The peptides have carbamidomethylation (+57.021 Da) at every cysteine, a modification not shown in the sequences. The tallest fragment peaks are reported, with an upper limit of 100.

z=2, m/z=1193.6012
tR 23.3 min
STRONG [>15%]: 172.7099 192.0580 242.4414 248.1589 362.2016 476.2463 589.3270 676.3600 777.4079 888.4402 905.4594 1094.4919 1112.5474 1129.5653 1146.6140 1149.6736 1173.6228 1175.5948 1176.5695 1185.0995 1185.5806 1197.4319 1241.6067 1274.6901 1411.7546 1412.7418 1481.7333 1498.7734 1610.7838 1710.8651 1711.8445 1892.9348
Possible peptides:
* IGASSASNSLSHQQLQTSINNTK (prob. 0.99)
Modified residues: none
Monoisotopic mass: 2385.1884 Da
Fragment ions:
* 248.1589 = y2 +TK
* 362.2016 = y3 +N
* 476.2463 = y4 +N
* 589.3270 = y5 +I
* 676.3600 = y6 +S
* 777.4079 = y7 +T
* 905.4594 = y8 +Q
* 1146.6140 = y10 +QL
* 1274.6901 = y11 +Q
* 1411.7546 = y12 +H
* 1498.7734 = y13 +S
* 888.4402 = b10
* 1112.5474 = b12 +SH
* 1481.7333 = b15 +QQL
* 1710.8651 = b17 +QT
* 1129.5653 = y10-NH3
* 1892.9348 = b19-H2O
* 1185.0995 = precursor-NH3++

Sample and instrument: Sample conditions: organism: Plasmodium falciparum. The sample was digested using trypsin. The technique used to fragment the peptides was HCD.